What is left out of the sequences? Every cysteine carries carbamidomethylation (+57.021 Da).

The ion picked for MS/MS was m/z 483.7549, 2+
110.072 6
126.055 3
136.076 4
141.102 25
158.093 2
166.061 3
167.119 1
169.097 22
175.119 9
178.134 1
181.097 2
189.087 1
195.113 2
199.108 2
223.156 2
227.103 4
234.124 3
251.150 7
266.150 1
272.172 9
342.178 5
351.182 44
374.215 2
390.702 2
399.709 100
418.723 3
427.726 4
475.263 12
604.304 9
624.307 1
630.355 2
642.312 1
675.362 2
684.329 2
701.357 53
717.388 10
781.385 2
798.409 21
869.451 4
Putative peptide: PAPPETAQR, 99%
Mods: none
Chemical formula: C41H67N13O14
Monoisotopic mass: 965.4930 Da
Intensity explained: 83%
Bond coverage: 7 of 8
Protein match: Uncharacterized protein (CHLRE_06g283100v5, A8J250)
Protein positions: 164-172
Neutral mass: 965.495 Da
Stretches of unproven order: A7-Q8
Peak assignments: 141.102 -> a2; 158.093 -> y1-NH3; 167.119 -> int. PP-CO; 169.097 -> b2; 175.119 -> y1; 195.113 -> int. PP; 199.108 -> int. PE-CO; 227.103 -> int. PE; 266.150 -> b3; 342.178 -> y6-H2O++; 351.182 -> y6++; 374.215 -> y3; 390.702 -> y7-H2O++; 399.709 -> y7++; 475.263 -> y4; 604.304 -> y5; 684.329 -> y6-NH3; 701.357 -> y6; 781.385 -> y7-NH3; 798.409 -> y7; 869.451 -> y8

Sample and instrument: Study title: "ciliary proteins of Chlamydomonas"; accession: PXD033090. Species: Chlamydomonas reinhardtii. The sample: strain: 21gr (CC-1690, mt+); genotype: wild type; material: cilia. Proteolysis: trypsin. Setup: Q Exactive HF, HCD.